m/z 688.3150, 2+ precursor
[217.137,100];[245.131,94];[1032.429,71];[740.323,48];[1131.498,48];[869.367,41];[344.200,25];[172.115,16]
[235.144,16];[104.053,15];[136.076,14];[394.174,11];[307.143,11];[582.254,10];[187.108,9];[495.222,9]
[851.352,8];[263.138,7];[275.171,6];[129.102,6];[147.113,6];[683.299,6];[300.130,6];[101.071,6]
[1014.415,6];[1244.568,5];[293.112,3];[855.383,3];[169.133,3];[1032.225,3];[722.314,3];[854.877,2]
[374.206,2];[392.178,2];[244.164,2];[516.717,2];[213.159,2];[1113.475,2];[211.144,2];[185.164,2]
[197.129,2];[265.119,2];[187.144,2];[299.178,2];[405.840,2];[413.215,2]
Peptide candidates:
1. MLVYEGTSTSC[Carbamidomethyl]K 0.99
Chemical formula: C57H94N14O21S2; Theoretical neutral mass: 1374.6159 Da; Intensity explained: 88%; Bonds covered: 10 of 11; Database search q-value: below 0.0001; Neutral mass: 1374.615 Da
Explained peaks: 104.053 imm(M), 129.102 y_1-H2O, 136.076 imm(Y), 147.113 y_1, 185.164 internal LV-CO, 213.159 internal LV, 217.137 a_2, 235.144 internal VY-CO, 245.131 b_2, 263.138 internal VY, 265.119 internal YE-CO, 293.112 internal YE, 307.143 y_2, 344.200 b_3, 392.178 internal VYE, 394.174 y_3, 495.222 y_4, 516.717 y_9²⁺, 582.254 y_5, 683.299 y_6, 722.314 y_7-H2O, 740.323 y_7, 851.352 y_8-H2O, 869.367 y_8, 1014.415 y_9-H2O, 1032.429 y_9, 1131.498 y_10

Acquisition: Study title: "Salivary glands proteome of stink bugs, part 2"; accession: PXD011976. Organism of origin: Nezara viridula. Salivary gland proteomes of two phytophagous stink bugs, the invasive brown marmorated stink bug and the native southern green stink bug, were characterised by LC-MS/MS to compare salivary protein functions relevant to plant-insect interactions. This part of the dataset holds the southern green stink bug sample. Experimental condition: material: salivary glands; sex and stage: mature female; extract: soluble protein extract, trypsin digest. The sample was digested using trypsin. Spectra were acquired on Q Exactive Plus.